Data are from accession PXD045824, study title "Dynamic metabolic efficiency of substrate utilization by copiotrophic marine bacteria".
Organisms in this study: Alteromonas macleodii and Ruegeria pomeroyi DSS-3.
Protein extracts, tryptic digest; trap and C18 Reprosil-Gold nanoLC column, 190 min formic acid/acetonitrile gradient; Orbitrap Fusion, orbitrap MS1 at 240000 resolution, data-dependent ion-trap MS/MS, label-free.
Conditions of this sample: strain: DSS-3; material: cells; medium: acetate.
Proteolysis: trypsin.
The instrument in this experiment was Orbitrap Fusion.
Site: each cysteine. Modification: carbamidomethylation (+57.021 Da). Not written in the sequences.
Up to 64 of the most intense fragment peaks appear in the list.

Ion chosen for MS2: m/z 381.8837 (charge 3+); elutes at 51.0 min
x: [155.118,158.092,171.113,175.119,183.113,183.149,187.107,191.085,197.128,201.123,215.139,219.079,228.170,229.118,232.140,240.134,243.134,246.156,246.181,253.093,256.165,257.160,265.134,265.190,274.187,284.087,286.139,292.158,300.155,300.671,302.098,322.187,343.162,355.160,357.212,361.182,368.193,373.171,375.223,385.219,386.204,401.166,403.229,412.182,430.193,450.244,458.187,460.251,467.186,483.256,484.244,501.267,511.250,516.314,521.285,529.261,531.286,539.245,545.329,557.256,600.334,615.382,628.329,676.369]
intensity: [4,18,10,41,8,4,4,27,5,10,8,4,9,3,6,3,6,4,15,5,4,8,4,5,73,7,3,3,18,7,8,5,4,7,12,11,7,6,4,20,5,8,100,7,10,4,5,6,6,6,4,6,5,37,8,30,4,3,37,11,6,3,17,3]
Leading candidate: VKEGDVIEVR
Match confidence: 0.99
Theoretical neutral mass: 1142.6295 Da | Error: -0.2 ppm | Intensity explained: 61% | Bonds covered: 7 of 9 | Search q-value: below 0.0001 | Taxon: Ruegeria pomeroyi | Precursor neutral mass: 1142.629 Da
Assignments: 403.229 y3, 274.187 y2, 175.119 y1, 516.314 y4, 529.261 b5, 385.219 y3-H2O, 158.092 y1-NH3, 628.329 b6, 357.212 b3, 201.123 internal-EV-CO, 430.193 internal-KEGD, 228.170 b2, 257.160 y2-NH3, 302.098 internal-EGD, 215.139 internal-IE-CO, 401.166 internal-EGDV, 284.087 internal-EGD-H2O, 243.134 internal-IE, 600.334 a6, 501.267 a5, 511.250 b5-H2O, 386.204 y3-NH3, 265.134 b5^2, 615.382 y5, 229.118 internal-EV